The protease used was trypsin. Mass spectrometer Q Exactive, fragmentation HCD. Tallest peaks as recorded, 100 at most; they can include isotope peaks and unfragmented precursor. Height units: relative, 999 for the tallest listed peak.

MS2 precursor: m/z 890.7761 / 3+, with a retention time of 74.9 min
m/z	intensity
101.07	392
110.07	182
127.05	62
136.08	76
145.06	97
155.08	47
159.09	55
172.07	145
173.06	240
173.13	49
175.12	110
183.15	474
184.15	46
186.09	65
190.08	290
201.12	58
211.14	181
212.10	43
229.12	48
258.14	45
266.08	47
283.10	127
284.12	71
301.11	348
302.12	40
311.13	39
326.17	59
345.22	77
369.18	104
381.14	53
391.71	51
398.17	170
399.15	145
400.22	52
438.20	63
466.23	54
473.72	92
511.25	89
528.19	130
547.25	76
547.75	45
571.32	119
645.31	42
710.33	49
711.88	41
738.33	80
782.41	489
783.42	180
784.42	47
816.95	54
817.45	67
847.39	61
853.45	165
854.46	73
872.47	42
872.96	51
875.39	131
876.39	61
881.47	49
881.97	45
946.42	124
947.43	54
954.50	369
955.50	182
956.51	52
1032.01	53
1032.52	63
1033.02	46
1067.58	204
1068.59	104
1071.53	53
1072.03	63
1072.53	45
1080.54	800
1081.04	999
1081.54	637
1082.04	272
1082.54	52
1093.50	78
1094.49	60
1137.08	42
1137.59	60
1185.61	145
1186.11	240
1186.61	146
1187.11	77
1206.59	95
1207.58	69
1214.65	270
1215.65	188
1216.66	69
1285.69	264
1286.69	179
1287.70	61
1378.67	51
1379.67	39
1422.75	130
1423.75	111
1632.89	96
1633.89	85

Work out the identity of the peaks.
Q immonium = 101.07 | H immonium = 110.07 | a2 = 145.06 | internal PG = 155.08 | b2 = 173.06 | y1 = 175.12 | internal PL-CO = 183.15 | internal PL-CO isotope = 184.15 | internal GQ = 186.09 | internal PL = 211.14 | internal PN = 212.10 | b3-H2O = 283.10 | internal PGE = 284.12 | b3 = 301.11 | b3 isotope = 302.12 | y3 = 345.22 | b4-NH3 = 381.14 | y7^2+ = 391.71 | b4 = 398.17 | internal PGED = 399.15 | internal PNPE = 438.20 | b5 = 511.25 | internal PGEDE = 528.19 | y5 = 571.32 | y13^2+ = 711.88 | y7 = 782.41 | y7 isotope = 783.42 | y7 2nd isotope = 784.42 | y15^2+ = 816.95 | y15^2+ isotope = 817.45 | y8 = 853.45 | y8 isotope = 854.46 | y16-H2O^2+ = 872.47 | y16-H2O^2+ isotope = 872.96 | y16^2+ = 881.47 | y16^2+ isotope = 881.97 | y9 = 954.50 | y9 isotope = 955.50 | y9 2nd isotope = 956.51 | y19^2+ = 1032.01 | y19^2+ isotope = 1032.52 | y19^2+ 2nd isotope = 1033.02 | y10 = 1067.58 | y10 isotope = 1068.59 | y20-H2O^2+ = 1071.53 | y20-H2O^2+ isotope = 1072.03 | y20-H2O^2+ 2nd isotope = 1072.53 | y20^2+ = 1080.54 | y20^2+ isotope = 1081.04 | y20^2+ 2nd isotope = 1081.54 | y20^2+ 3rd isotope = 1082.04 | y21^2+ = 1137.08 | y22^2+ = 1185.61 | y22^2+ isotope = 1186.11 | y22^2+ 2nd isotope = 1186.61 | y22^2+ 3rd isotope = 1187.11 | y11 = 1214.65 | y11 isotope = 1215.65 | y11 2nd isotope = 1216.66 | y12 = 1285.69 | y12 isotope = 1286.69 | y12 2nd isotope = 1287.70 | y13 = 1422.75 | y13 isotope = 1423.75 | y15 = 1632.89 | y15 isotope = 1633.89

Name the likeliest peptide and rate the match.
DGQPLPGEDEPLHAFITAPNPEAVR
Confidence: very high, 99%
Competing matches: none

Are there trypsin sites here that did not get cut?
Count: 0.

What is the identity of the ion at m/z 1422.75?
m/z 1422.75, ion y13, the last 13 residues (HAFITAPNPEAVR), charge 1+.

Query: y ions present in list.
y1, y3, y5, y7, y8, y9, y10, y11, y12, y13, y15, y16, y19, y20, y21 and y22.

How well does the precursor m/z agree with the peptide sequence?
From the calculated m/z, 890.7768, an error of -0.8 ppm follows.